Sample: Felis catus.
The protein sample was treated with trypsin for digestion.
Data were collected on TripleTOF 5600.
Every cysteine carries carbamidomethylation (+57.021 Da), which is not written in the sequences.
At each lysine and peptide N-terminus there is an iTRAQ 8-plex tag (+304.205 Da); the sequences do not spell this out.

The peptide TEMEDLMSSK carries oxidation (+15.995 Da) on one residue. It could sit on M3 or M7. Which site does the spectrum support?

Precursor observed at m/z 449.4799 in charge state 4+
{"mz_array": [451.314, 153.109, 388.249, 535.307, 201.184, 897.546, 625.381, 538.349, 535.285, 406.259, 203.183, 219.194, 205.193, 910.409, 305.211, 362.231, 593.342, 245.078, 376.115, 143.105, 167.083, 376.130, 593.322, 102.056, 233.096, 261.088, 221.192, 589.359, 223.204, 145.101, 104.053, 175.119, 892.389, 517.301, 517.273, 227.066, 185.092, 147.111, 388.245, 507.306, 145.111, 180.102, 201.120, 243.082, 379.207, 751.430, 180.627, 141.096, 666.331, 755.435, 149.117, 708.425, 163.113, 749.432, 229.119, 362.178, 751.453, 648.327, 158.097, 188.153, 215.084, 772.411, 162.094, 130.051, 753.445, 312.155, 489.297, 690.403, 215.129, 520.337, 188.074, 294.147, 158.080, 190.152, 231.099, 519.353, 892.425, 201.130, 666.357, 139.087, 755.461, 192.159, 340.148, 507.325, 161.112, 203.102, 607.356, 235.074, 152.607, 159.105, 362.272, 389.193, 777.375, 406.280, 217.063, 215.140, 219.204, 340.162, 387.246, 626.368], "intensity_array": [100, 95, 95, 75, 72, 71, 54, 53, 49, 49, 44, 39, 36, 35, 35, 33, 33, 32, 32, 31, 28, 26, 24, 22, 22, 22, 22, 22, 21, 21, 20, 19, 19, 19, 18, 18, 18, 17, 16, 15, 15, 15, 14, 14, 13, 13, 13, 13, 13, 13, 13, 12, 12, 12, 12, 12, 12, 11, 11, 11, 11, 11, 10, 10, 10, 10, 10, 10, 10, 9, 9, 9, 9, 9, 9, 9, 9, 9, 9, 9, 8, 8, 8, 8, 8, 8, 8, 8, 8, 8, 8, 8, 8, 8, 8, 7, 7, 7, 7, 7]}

The position is M7, as in TEMEDLM(+15.99)SSK. On the basis of b3 at 666.331, y4 at 772.411 and b5 at 910.409, the site that fits is M7, not M3.

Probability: 0.99
Peak labels: 451.314 y1, 535.307 b2, 625.381 y3, 538.349 y2, 406.259 b1, 910.409 b5, 305.211 whole tag, 376.115 internal MED, 102.056 imm E, 104.053 imm M, 892.389 b5-H2O, 517.301 b2-H2O, 507.306 a2, 666.331 b3, 648.327 b3-H2O, 772.411 y4, 520.337 y2-H2O, 777.375 b4-H2O